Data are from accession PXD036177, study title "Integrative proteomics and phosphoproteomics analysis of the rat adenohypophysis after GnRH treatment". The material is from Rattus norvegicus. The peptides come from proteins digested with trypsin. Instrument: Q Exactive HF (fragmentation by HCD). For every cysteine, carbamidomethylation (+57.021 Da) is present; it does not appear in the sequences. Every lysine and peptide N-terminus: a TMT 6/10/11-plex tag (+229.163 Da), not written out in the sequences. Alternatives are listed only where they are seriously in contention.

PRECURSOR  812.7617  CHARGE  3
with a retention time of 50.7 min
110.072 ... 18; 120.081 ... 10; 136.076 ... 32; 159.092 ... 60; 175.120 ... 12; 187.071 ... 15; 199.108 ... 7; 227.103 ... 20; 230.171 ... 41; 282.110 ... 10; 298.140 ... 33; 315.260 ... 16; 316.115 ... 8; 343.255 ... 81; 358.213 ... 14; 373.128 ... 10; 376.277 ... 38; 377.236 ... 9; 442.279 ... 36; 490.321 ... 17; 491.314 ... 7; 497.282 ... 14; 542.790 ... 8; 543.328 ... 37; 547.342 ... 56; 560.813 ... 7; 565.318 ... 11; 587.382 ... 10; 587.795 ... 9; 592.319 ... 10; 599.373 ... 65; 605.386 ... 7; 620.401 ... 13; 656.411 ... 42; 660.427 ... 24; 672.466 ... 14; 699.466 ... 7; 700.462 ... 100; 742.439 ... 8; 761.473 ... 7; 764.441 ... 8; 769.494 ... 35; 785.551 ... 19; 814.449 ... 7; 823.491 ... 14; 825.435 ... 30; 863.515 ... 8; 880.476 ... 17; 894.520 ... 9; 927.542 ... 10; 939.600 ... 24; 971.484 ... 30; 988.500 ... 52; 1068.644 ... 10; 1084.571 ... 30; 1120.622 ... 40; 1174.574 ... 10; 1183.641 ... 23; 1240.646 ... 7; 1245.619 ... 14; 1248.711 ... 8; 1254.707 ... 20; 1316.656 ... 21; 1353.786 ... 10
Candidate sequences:
* FTSPYYWAAPEAYLGNK (almost certain, 99%)
PTMs: only the fixed ones; Calculated monoisotopic mass: 2435.2567 Da; Explained intensity: 40%; Backbone bonds with an ion: 13 of 16; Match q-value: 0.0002; Protein match: Basement membrane-specific heparan sulfate proteoglycan core protein (Lama1, D4A409); Location: 570-586; Neutral mass: 2435.263 Da; Residues whose order the peaks leave open: T2-S3, P4-Y5, P10-E11
Assigned peaks:
y1 376.28
y2 490.32
y3 547.34
y4 660.43
y5 823.49
y6 894.52
y8 1120.62
y8^2 560.81
b1 377.24
b3 565.32
b5 825.44
b6 988.50
b7 1174.57
b8 1245.62
b9 1316.66
y15-17^2 971.48
internal APE 298.14
Imm-F 120.08
Imm-Y 136.08
Imm-W 159.09
cleaved tag 230.17